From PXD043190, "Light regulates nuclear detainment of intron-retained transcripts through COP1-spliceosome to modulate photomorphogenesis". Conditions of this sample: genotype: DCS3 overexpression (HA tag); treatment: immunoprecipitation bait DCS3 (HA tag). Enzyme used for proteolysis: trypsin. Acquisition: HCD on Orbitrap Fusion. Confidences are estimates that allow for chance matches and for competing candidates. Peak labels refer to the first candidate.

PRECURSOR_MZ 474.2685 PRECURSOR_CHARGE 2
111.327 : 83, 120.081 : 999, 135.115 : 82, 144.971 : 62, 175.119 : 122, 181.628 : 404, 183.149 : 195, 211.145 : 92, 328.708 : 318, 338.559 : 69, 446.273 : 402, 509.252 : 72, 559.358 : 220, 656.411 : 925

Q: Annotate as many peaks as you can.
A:
m/z 175.119: y1
m/z 446.273: y4
m/z 559.358: y5
m/z 656.411: y6
m/z 328.708: y6^2
m/z 183.149: internal PI-28
m/z 211.145: internal PI
m/z 120.081: Imm-F

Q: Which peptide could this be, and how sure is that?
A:
  SGFPITGLR - 99%